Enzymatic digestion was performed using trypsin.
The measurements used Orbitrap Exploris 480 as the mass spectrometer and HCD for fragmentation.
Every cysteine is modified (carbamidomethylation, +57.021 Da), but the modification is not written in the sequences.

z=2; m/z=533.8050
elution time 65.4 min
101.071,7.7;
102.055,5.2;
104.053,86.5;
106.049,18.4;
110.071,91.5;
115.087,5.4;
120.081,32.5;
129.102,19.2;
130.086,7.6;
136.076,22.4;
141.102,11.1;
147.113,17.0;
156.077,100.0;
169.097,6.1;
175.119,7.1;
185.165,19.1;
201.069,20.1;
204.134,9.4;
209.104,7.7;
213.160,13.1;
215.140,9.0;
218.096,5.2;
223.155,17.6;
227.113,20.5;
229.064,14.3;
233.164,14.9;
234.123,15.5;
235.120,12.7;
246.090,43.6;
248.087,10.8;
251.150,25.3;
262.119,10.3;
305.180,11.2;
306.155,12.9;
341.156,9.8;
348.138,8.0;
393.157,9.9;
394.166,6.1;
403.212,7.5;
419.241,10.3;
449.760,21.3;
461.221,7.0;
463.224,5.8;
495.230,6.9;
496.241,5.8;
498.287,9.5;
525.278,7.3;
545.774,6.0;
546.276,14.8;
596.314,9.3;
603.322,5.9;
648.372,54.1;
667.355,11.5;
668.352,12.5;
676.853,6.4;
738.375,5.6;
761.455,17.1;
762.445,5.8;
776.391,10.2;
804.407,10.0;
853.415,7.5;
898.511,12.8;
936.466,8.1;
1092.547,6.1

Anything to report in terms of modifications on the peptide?
No modification to report.

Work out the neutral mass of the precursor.
Mass (neutral) 1065.595 Da, computed as (m/z − 1.00728) × 2.

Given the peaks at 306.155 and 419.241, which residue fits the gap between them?
Gap 113.086: leucine or isoleucine (L/I), residue mass 113.084.

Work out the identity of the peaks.
y1+ +K = 147.113; y2+ +G = 204.134; y3+ +T = 305.180; y6+ +PFV = 648.372; y7+ +L = 761.455; y8+ +H = 898.511; y8++ = 449.760; y9++ +P = 498.287; b2+ +AP = 169.097; b3+ +H = 306.155; b4+ +L = 419.241; y1-H2O+ = 129.102; y1-NH3+ = 130.086; a2+ = 141.102; imm H = 110.071; imm F = 120.081

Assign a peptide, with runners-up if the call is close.
APHLPFVTGK 0.99

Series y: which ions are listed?
y1, y2, y3, y6, y7, y8 and y9.

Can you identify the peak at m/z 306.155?
m/z 306.155 corresponds to b3+, i.e. the first 3 residues (APH), charge 1+.

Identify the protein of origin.
Quinone oxidoreductase (qor1, Q1MGQ8, Rhizobium johnstonii), residues 56 to 65; it is shared, with other genes numbering 8.